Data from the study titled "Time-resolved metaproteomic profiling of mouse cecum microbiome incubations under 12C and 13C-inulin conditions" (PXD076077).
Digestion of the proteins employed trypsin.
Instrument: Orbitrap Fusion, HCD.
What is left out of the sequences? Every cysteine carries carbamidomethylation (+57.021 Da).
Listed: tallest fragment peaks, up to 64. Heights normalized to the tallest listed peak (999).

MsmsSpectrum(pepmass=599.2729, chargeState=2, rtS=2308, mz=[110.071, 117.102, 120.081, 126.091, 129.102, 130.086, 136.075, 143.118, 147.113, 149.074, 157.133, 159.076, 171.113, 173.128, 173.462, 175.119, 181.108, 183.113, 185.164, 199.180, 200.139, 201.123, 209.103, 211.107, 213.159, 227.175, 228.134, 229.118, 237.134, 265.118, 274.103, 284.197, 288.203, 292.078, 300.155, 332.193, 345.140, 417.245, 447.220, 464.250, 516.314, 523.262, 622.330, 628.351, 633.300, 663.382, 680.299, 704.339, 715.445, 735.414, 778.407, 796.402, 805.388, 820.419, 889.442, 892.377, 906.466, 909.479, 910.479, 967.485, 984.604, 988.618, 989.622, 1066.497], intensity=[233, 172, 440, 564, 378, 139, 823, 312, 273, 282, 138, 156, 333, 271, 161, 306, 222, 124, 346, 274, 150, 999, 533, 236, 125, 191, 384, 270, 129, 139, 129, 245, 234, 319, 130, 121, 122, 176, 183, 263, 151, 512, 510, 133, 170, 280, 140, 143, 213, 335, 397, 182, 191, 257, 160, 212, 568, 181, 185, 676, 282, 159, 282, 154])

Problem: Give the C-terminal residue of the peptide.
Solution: It is arginine (R).

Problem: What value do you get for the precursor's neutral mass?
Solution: Result 1196.531 Da; calc: (m/z − 1.00728) × 2.

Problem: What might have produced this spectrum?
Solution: MCQDFVELR (very high, 99%)

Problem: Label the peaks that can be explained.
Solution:
120.081 immonium F
175.119 y1+
288.203 y2+
292.078 b2+
332.193 y5++
417.245 y3+
516.314 y4+
663.382 y5+
778.407 y6+
889.442 y7-NH3+
906.466 y7+
1066.497 y8+

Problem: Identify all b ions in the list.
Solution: b2.

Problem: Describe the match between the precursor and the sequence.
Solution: Calculated m/z 599.2732 implies an error of -0.5 ppm.

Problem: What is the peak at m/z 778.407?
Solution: The ion y6+ accounts for m/z 778.407: the last 6 residues (DFVELR), charge 1+.